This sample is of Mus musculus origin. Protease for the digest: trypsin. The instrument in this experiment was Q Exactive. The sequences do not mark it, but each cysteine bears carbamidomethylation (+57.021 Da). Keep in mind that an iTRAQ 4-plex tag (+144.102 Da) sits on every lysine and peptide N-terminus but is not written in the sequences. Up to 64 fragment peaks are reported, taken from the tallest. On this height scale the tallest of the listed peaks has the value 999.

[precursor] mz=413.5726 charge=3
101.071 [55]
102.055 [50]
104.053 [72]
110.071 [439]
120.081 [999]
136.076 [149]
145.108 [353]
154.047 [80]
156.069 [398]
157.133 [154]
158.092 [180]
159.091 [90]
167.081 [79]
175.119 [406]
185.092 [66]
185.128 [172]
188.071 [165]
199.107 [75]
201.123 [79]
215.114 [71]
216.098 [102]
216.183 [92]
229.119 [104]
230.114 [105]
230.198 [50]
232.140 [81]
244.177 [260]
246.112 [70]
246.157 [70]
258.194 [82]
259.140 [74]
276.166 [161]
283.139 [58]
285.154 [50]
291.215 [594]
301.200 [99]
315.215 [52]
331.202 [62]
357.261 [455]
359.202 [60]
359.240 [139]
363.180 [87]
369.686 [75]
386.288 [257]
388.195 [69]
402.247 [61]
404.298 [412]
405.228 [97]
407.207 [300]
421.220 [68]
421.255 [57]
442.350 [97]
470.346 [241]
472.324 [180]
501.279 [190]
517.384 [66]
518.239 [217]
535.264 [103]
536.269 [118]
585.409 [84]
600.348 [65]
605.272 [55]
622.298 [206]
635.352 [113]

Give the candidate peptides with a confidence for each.
VLIFSQMTR
Match confidence: 99%

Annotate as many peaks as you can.
175.119 [y1]; 276.166 [y2]; 407.207 [y3]; 535.264 [y4]; 622.298 [y5]; 244.177 [b1]; 357.261 [b2]; 470.346 [b3]; 158.092 [y1-NH3]; 259.140 [y2-NH3]; 518.239 [y4-NH3]; 605.272 [y5-NH3]; 216.183 [a1]; 442.350 [a3]; 101.071 [Q immonium]; 104.053 [M immonium]; 120.081 [F immonium]; 145.108 [whole tag]

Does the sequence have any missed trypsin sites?
No, none.

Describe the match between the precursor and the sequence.
Expected m/z 413.5731; deviation -1.2 ppm.